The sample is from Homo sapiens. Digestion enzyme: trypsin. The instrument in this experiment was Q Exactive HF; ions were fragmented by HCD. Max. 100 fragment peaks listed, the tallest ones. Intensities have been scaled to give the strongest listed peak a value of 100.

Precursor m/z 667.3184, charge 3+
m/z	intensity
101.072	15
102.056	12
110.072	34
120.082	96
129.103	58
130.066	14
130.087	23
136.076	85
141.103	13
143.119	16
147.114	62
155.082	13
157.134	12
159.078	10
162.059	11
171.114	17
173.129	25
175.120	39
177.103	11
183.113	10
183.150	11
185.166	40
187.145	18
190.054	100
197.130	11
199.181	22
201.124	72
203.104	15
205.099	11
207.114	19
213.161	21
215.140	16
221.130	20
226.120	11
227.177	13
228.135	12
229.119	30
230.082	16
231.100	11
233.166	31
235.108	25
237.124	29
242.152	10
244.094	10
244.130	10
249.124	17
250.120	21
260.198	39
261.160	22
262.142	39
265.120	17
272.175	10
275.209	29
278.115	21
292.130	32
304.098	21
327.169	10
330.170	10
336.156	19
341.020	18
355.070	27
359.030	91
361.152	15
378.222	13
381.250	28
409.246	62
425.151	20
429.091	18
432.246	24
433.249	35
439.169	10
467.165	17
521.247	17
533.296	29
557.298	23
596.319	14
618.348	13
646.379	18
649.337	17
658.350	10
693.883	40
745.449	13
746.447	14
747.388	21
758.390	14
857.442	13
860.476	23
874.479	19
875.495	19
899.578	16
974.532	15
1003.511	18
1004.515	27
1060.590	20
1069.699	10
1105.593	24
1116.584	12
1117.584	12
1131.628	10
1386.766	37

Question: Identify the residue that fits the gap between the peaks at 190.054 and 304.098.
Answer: A gap of 114.044 fits asparagine (N), residue mass 114.043.

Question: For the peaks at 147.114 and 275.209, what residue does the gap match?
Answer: Here the gap is 128.095, a match for lysine (K) with its residue mass of 128.095.

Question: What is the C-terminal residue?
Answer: K (lysine).

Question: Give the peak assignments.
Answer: y1 +K 147.114 | y2 +K 275.209 | y5 +DID 618.348 | y6 +E 747.388 | y7 +I 860.476 | y9 +SL 1060.590 | y10 +A 1131.628 | y13 +PGT 1386.766 | y13++ 693.883 | b1 +[+42.0106]-M[+15.9949] 190.054 | b2 +N 304.098 | b3 +Y 467.165 | y1-H2O 129.103 | y1-NH3 130.087 | y14-H2O++ 758.390 | a1 162.059 | a3 439.169 | internal-PGTA 327.169 | internal-NYM[+15.9949] 425.151 | imm. E 102.056 | imm. Y 136.076

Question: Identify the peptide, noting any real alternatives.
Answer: [+42.0106]-M[+15.9949]NYM[+15.9949]PGTASLIEDIDKK
Match probability: 0.99
Other possibilities: none found

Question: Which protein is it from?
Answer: U6 snRNA-associated Sm-like protein LSm1 (LSM1, O15116), residues 1 to 17.

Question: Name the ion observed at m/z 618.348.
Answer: The peak at m/z 618.348 is assigned to y5, which represents the last 5 residues (DIDKK), charge 1+.

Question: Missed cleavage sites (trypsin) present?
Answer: Uncut after K16; total 1.